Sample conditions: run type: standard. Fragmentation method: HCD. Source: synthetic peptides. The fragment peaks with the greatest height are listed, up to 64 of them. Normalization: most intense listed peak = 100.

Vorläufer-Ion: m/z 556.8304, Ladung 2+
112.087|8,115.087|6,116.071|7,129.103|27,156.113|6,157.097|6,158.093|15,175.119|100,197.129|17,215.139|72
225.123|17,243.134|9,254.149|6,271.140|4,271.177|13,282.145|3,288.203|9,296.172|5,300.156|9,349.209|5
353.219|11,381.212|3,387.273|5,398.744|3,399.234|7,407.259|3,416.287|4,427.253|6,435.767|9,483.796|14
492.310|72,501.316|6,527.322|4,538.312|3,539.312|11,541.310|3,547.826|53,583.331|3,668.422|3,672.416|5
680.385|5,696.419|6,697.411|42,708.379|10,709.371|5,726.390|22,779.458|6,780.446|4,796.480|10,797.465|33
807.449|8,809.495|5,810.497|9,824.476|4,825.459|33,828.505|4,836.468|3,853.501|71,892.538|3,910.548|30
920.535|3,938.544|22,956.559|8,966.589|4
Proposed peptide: ELGVRGNVLR
Confidence: 99%
Modified residues: none
Monoisotopic mass: 1111.6462 Da
Intensity explained: 83%
Fragment assignments:
112.087|8 [immonium R-NH3],115.087|6 [?],116.071|7 [?],129.103|27 [int(GV-CO)],156.113|6 [?],157.097|6 [int(GV)],158.093|15 [y1-NH3],175.119|100 [y1],197.129|17 [?],215.139|72 [a2]
225.123|17 [b2-H2O],243.134|9 [b2],254.149|6 [?],271.140|4 [int(GNV)],271.177|13 [y2-NH3],282.145|3 [b3-H2O],288.203|9 [y2],296.172|5 [?],300.156|9 [b3],349.209|5 [y6-NH3^2+]
353.219|11 [?],381.212|3 [b4-H2O],387.273|5 [y3],398.744|3 [y7-NH3^2+],399.234|7 [?],407.259|3 [y7^2+],416.287|4 [?],427.253|6 [y8-NH3^2+],435.767|9 [y8^2+],483.796|14 [y9-NH3^2+]
492.310|72 [y9^2+],501.316|6 [y4],527.322|4 [?],538.312|3 [?],539.312|11 [?],541.310|3 [y5-NH3],547.826|53 [precursor-H2O^2+],583.331|3 [?],668.422|3 [?],672.416|5 [?]
680.385|5 [?],696.419|6 [?],697.411|42 [y6-NH3],708.379|10 [b7-H2O],709.371|5 [?],726.390|22 [b7],779.458|6 [?],780.446|4 [?],796.480|10 [y7-NH3],797.465|33 [a8]
807.449|8 [b8-H2O],809.495|5 [?],810.497|9 [?],824.476|4 [?],825.459|33 [b8],828.505|4 [?],836.468|3 [?],853.501|71 [y8-NH3],892.538|3 [?],910.548|30 [a9]
920.535|3 [b9-H2O],938.544|22 [b9],956.559|8 [?],966.589|4 [y9-NH3]